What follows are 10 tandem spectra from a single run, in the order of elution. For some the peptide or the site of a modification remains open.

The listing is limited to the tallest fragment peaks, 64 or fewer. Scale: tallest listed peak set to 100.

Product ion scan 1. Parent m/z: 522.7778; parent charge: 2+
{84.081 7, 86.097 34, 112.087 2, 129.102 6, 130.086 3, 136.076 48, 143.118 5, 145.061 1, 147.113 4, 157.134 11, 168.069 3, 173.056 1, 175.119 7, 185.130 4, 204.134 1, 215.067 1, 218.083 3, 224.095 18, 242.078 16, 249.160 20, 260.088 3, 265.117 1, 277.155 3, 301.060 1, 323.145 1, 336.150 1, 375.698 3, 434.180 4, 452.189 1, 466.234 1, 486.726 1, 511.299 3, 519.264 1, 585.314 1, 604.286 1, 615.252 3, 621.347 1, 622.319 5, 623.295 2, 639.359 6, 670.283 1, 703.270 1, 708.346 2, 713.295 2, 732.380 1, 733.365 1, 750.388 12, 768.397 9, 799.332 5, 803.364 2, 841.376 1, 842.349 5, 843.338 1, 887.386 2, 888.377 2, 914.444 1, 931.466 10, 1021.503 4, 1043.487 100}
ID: LYEQH[Carbamidomethyl]LGK
Confidence in the match: 75%
Ion assignments: {"imm(K-NH3)": 84.081, "imm(L/I)": 86.097, "y1-H2O+": 129.102, "y1-NH3+": 130.086, "imm(Y)": 136.076, "y1+": 147.113, "y2+": 204.134, "a2+": 249.160, "b2+": 277.155, "internal QH[Carbamidomethyl]": 323.145, "y6-H2O++": 375.698, "internal EQH[Carbamidomethyl]-H2O": 434.180, "internal EQH[Carbamidomethyl]": 452.189, "y7++": 466.234, "y4+": 511.299, "internal YEQH[Carbamidomethyl]": 615.252, "y5+": 639.359, "y6-H2O+": 750.388, "y6+": 768.397, "y7-NH3+": 914.444, "y7+": 931.466}

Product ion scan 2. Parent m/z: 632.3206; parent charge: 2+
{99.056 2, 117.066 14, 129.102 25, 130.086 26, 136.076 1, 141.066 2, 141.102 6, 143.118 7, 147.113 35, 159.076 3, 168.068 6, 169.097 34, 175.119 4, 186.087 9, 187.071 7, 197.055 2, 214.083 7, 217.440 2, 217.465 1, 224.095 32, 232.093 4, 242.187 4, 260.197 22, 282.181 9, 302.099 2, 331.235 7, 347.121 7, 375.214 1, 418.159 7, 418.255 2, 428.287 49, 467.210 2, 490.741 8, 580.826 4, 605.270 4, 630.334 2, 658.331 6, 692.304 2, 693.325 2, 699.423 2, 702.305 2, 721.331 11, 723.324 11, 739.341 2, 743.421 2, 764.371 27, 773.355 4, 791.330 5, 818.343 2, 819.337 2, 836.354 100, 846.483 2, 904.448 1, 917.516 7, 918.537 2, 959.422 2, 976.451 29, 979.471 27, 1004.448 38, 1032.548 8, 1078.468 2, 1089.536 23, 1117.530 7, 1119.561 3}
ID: [Carbamidomethyl]-SSDAFRDPAIK
Confidence in the match: 75%
Ion assignments: {"a1+": 117.066, "y1-H2O+": 129.102, "y1-NH3+": 130.086, "internal PA-CO": 141.102, "y1+": 147.113, "internal DA-CO": 159.076, "internal PA": 169.097, "internal DA": 187.071, "b2-H2O+": 214.083, "b2+": 232.093, "y2-H2O+": 242.187, "y2+": 260.197, "internal PAI": 282.181, "y3+": 331.235, "b3+": 347.121, "internal AFR": 375.214, "b4+": 418.159, "y4+": 428.287, "b8++": 467.210, "y6+": 699.423, "b6+": 721.331, "b7-H2O+": 818.343, "b7-NH3+": 819.337, "b7+": 836.354, "y7+": 846.483, "y8+": 917.516, "a9+": 976.451, "b9+": 1004.448, "y9+": 1032.548, "a10+": 1089.536, "b10+": 1117.530}

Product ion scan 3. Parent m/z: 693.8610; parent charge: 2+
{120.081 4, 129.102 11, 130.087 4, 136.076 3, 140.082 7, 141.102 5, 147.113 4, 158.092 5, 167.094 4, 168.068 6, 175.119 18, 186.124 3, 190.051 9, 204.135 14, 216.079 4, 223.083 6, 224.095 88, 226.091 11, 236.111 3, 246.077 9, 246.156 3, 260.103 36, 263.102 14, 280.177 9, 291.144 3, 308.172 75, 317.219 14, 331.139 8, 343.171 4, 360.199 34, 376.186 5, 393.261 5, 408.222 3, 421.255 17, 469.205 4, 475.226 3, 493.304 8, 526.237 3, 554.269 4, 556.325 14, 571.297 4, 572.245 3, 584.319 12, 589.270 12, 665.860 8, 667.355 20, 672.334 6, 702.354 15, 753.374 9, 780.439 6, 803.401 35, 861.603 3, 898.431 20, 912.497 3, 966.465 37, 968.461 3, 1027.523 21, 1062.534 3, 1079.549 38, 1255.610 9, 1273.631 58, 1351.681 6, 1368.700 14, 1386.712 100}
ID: IH[Carbamidomethyl]LYTLNDNAR
Confidence in the match: 55%
Runners-up: [Carbamidomethyl]-IHLYTLNDNAR [30%]
Localization is not certain.
Ion assignments, taking the likeliest candidate: {"imm(Y)": 136.076, "y1-NH3+": 158.092, "y1+": 175.119, "y2+": 246.156, "a2+": 280.177, "b2+": 308.172, "y3-NH3+": 343.171, "y3+": 360.199, "a3+": 393.261, "b3+": 421.255, "y4+": 475.226, "a4+": 556.325, "y5-NH3+": 572.245, "b4+": 584.319, "y5+": 589.270, "b5-H2O+": 667.355, "y6+": 702.354, "b6-H2O+": 780.439, "y7+": 803.401, "b7+": 912.497, "y8+": 966.465, "b8+": 1027.523, "y9+": 1079.549, "y10-H2O+": 1255.610, "y10+": 1273.631, "precursor+": 1386.712}

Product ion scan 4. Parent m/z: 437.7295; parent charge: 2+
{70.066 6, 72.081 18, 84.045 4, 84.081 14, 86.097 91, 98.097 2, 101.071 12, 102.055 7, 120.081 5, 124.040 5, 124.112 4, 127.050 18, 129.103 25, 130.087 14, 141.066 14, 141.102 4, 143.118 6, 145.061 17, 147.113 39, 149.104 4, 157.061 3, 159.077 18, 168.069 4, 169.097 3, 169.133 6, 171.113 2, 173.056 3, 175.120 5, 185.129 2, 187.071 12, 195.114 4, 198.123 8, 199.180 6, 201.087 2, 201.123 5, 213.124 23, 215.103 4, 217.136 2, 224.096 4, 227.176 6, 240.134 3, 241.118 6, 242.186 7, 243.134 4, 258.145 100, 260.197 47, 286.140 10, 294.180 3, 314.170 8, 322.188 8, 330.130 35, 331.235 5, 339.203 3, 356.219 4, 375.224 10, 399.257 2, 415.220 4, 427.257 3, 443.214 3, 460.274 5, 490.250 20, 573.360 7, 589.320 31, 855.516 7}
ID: [Carbamidomethyl]-DLVDDLK
Confidence in the match: 90%
Intensity explained: 63% | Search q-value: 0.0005
Ion assignments: {"imm(V)": 72.081, "imm(K-NH3)": 84.081, "imm(L/I)": 86.097, "y1-H2O+": 129.103, "y1-NH3+": 130.087, "a1+": 145.061, "y1+": 147.113, "b1+": 173.056, "internal VD": 215.103, "y2-H2O+": 242.186, "a2+": 258.145, "y2+": 260.197, "b2+": 286.140, "internal VDD": 330.130, "y3+": 375.224, "internal LVDD": 443.214, "y4+": 490.250, "y5+": 589.320}

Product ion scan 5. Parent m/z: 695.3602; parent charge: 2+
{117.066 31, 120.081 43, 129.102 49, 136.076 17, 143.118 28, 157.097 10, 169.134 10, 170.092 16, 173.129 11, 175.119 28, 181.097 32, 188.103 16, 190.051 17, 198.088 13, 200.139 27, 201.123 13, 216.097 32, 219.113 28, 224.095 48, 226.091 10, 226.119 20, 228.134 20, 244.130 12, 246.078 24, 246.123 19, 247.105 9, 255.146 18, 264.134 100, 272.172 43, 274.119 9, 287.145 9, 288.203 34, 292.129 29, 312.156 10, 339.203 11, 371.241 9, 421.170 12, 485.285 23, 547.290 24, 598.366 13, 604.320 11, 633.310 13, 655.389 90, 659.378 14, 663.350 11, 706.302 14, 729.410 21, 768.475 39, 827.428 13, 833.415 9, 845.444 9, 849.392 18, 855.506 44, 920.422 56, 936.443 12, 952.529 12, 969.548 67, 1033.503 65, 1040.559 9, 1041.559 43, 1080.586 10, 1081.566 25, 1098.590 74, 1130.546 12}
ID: [Carbamidomethyl]-SFENSLGINVPR
Confidence in the match: 60%
Ion assignments: {"a1+": 117.066, "imm(F)": 120.081, "internal SL-CO": 173.129, "y1+": 175.119, "internal IN-CO": 200.139, "internal SL": 201.123, "internal IN": 228.134, "y2-NH3+": 255.146, "a2+": 264.134, "y2+": 272.172, "b2-H2O+": 274.119, "b2+": 292.129, "y3+": 371.241, "b3+": 421.170, "y4+": 485.285, "y5+": 598.366, "y6+": 655.389, "y7+": 768.475, "y8+": 855.506, "y9-NH3+": 952.529, "y9+": 969.548, "y10-H2O+": 1080.586, "y10-NH3+": 1081.566, "y10+": 1098.590}

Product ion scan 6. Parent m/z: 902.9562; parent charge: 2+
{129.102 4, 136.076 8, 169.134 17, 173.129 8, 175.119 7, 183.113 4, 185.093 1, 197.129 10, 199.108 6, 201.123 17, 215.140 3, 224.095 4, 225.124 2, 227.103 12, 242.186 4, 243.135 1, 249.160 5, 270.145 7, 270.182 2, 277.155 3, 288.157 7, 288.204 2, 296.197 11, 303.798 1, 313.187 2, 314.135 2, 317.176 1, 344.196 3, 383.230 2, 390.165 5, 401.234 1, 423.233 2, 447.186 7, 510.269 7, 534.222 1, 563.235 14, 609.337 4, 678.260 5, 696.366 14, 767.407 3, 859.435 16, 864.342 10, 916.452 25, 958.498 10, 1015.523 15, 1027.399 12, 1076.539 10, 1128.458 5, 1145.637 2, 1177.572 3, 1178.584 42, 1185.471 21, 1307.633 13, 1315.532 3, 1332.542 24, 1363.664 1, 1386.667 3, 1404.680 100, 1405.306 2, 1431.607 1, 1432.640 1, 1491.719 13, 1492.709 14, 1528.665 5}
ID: no confident match

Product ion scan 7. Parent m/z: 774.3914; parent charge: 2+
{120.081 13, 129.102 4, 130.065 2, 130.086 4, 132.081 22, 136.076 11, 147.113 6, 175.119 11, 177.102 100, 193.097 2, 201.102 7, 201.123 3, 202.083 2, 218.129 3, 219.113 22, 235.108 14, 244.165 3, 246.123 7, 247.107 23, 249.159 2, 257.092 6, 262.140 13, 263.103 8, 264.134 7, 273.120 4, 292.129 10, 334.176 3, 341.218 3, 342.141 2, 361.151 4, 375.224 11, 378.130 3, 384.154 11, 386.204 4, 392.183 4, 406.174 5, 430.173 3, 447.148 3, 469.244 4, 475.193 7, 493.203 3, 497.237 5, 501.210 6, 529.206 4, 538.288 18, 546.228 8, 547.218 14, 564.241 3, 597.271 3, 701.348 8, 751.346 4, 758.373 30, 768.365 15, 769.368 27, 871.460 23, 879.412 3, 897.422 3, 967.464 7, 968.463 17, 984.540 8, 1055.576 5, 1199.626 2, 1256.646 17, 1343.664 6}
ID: [Carbamidomethyl]-FSGGSAIIGYYLDK
Confidence in the match: 70%
Ion assignments: {"imm(F)": 120.081, "y1-H2O+": 129.102, "y1-NH3+": 130.086, "imm(Y)": 136.076, "y1+": 147.113, "a1+": 177.102, "internal SGG": 202.083, "y2+": 262.140, "a2+": 264.134, "internal GGSA": 273.120, "b2+": 292.129, "internal IGY": 334.176, "y3+": 375.224, "internal GYY": 384.154, "internal YLD": 392.183, "b4+": 406.174, "b5-H2O+": 475.193, "b5+": 493.203, "internal IGYY": 497.237, "y4+": 538.288, "b6-H2O+": 546.228, "b6+": 564.241, "y5+": 701.348, "y6+": 758.373, "y7+": 871.460, "y8+": 984.540, "y9+": 1055.576, "y11+": 1199.626, "y12+": 1256.646}

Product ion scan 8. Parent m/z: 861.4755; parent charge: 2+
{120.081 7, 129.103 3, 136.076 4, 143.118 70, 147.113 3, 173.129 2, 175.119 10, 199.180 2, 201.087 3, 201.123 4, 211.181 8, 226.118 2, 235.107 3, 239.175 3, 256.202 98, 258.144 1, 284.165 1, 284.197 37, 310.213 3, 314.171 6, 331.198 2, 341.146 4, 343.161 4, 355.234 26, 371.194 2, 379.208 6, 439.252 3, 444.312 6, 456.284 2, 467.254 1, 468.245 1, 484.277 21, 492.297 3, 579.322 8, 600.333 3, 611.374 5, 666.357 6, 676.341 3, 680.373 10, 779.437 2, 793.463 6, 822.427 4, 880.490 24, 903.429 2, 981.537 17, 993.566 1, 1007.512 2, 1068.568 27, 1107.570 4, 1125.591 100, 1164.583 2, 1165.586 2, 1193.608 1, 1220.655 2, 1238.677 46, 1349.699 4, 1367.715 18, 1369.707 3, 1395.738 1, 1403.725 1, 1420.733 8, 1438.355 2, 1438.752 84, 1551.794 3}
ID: [Carbamidomethyl]-LIAELGSTSITSLGFR
Confidence in the match: 55%
Ion assignments: {"imm(F)": 120.081, "a1+": 143.118, "internal SI-CO": 173.129, "y1+": 175.119, "internal AE": 201.087, "internal SI": 201.123, "a2+": 256.202, "internal LGS": 258.144, "b2+": 284.197, "internal IAE": 314.171, "b3+": 355.234, "internal AELG": 371.194, "y3+": 379.208, "a4+": 456.284, "b4+": 484.277, "y4+": 492.297, "y5+": 579.322, "y6+": 680.373, "y7+": 793.463, "y8+": 880.490, "y9+": 981.537, "y10+": 1068.568, "y11-H2O+": 1107.570, "y11+": 1125.591, "y12-H2O+": 1220.655, "y12+": 1238.677, "y13-H2O+": 1349.699, "y13+": 1367.715, "y14-H2O+": 1420.733, "y14+": 1438.752}

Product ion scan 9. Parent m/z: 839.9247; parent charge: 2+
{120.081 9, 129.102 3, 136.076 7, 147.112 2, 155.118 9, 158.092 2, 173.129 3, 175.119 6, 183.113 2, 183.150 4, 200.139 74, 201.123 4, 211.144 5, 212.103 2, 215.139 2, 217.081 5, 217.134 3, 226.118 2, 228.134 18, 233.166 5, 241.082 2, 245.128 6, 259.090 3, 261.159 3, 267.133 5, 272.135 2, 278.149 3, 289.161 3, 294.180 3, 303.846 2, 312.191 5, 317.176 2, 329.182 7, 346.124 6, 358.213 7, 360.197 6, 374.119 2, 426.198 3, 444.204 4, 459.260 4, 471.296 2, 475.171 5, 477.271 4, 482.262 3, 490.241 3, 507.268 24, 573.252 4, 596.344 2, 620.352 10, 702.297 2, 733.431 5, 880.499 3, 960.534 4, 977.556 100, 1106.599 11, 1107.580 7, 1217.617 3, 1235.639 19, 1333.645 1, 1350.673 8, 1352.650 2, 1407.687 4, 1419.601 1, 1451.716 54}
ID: [Carbamidomethyl]-AVTDEEPFLIFANR
Confidence in the match: 70%
Ion assignments: {"imm(F)": 120.081, "y1-NH3+": 158.092, "internal VT-CO": 173.129, "y1+": 175.119, "internal VT-H2O": 183.113, "a2+": 200.139, "internal VT": 201.123, "internal TD": 217.081, "internal PF-CO": 217.134, "b2+": 228.134, "internal FL-CO": 233.166, "internal PF": 245.128, "internal FL": 261.159, "y2-NH3+": 272.135, "y2+": 289.161, "b3+": 329.182, "internal TDE": 346.124, "internal PFL": 358.213, "y3+": 360.197, "internal DEE": 374.119, "b4-H2O+": 426.198, "b4+": 444.204, "internal PFLI": 471.296, "y4-NH3+": 490.241, "y4+": 507.268, "b5+": 573.252, "y5+": 620.352, "b6+": 702.297, "y6+": 733.431, "y7+": 880.499, "y8-NH3+": 960.534, "y8+": 977.556, "y9+": 1106.599, "y10+": 1235.639, "y11-NH3+": 1333.645, "y11+": 1350.673, "y12+": 1451.716}

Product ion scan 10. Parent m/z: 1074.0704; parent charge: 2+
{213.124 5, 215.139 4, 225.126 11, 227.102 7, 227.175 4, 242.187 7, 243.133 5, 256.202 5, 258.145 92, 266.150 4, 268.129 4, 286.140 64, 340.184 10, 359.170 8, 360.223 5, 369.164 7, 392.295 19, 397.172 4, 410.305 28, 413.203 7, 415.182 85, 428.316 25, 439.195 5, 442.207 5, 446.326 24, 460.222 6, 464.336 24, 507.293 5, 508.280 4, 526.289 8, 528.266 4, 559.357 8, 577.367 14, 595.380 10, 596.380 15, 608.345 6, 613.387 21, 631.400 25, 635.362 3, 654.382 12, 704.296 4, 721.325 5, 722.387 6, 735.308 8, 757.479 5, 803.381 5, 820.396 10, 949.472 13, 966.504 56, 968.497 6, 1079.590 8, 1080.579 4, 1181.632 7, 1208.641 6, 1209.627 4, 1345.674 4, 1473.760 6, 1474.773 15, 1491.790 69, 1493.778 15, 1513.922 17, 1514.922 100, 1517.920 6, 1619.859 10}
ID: [Carbamidomethyl]-DIEIKPSVELPFNTFNVK
Confidence in the match: 65%
Ion assignments: {"internal IE-CO": 215.139, "internal IK": 242.187, "internal IE": 243.133, "a2+": 258.145, "b2-H2O+": 268.129, "b2+": 286.140, "internal ELP": 340.184, "internal PFN": 359.170, "y3+": 360.223, "b3-H2O+": 397.172, "internal PSVE": 413.203, "b3+": 415.182, "internal PFNT": 460.222, "y4+": 507.293, "internal PSVEL": 526.289, "b4+": 528.266, "y5+": 608.345, "internal PFNTFN": 721.325, "y6+": 722.387, "y8-NH3+": 949.472, "y8+": 966.504, "y9+": 1079.590, "b10+": 1181.632, "y10+": 1208.641, "y13-H2O+": 1473.760, "y13-NH3+": 1474.773, "y13+": 1491.790, "y14+": 1619.859}

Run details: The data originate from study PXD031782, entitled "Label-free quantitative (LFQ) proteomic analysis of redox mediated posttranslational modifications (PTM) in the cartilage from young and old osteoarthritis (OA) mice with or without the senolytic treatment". Sample origin: Mus musculus. Sample conditions: strain: C57BL/6; material: knee joint cartilage; health: osteoarthritis (anterior cruciate ligament transection). Digestion of the proteins employed trypsin. The mass spectrometer used for acquisition was Q Exactive HF.